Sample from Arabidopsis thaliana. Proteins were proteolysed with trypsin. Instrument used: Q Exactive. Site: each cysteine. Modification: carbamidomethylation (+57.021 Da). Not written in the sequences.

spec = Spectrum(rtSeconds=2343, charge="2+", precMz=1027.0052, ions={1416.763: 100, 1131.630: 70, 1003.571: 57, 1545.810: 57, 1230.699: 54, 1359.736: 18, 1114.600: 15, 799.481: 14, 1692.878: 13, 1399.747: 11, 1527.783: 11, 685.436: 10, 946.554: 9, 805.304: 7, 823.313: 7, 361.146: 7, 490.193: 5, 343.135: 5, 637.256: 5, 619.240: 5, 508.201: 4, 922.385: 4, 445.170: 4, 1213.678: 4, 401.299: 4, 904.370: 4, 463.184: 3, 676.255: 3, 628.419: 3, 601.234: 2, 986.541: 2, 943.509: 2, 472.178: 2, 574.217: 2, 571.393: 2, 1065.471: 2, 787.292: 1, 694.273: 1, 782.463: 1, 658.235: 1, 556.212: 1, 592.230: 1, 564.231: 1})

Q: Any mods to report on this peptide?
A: No, none to report.

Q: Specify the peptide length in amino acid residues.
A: The peptide is 20 residues long.

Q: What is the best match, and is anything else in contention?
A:
  SGDTFEGEVQGFNGGGLLIR (near certain)

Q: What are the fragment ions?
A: 463.184: FEGE internal | 490.193: b5-H2O | 508.201: b5 | 571.393: y5 | 619.240: b6-H2O | 628.419: y6 | 637.256: b6 | 676.255: b7-H2O | 685.436: y7 | 694.273: b7 | 782.463: y8-NH3 | 799.481: y8 | 805.304: b8-H2O | 823.313: b8 | 904.370: b9-H2O | 922.385: b9 | 946.554: y9 | 986.541: y10-NH3 | 1003.571: y10 | 1114.600: y11-NH3 | 1131.630: y11 | 1213.678: y12-NH3 | 1230.699: y12 | 1359.736: y13 | 1399.747: y14-NH3 | 1416.763: y14 | 1527.783: y15-H2O | 1545.810: y15 | 1692.878: y16